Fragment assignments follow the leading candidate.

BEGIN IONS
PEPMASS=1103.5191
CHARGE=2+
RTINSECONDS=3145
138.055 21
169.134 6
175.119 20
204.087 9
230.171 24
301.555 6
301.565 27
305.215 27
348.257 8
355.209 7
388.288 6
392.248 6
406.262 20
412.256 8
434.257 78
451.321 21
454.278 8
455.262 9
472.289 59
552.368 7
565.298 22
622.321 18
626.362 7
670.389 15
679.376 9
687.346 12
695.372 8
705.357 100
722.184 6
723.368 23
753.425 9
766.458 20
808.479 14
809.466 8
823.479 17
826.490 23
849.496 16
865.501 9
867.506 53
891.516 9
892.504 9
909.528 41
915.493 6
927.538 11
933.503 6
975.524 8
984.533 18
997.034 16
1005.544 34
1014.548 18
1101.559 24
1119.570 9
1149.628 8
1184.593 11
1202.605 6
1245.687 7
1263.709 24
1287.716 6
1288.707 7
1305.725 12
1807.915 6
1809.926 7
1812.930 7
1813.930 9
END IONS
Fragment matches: y1 +R at 175.119 | y4 +PVT at 472.289 | b1 +[TMTpro]-E at 434.257 | b2 +M at 565.298 | b3 +G at 622.321 | b4 +T at 723.368 | b6 +PL at 933.503 | b8 +AD at 1119.570 | y4-H2O at 454.278 | y4-NH3 at 455.262 | y7-H3PO4 at 808.479 | b4-H2O at 705.357 | b6-H2O at 915.493 | b8-H2O at 1101.559 | b9-H3PO4 at 1202.605 | a1 at 406.262 | a4 at 695.372 | intact tag at 305.215
Matches:
* [TMTpro]-EMGTPLADT[Phospho]PT[Phospho]RPVTR - 0.60
* [TMTpro]-EMGT[Phospho]PLADT[Phospho]PTRPVTR - 0.40
Organism: Mus musculus
Observed mass: 2205.024 Da

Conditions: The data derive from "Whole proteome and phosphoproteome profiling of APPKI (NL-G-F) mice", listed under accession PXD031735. In terms of species, the sample is from Mus musculus. Sample details: material: brain. Protease: trypsin. Acquired on Q Exactive HF with HCD.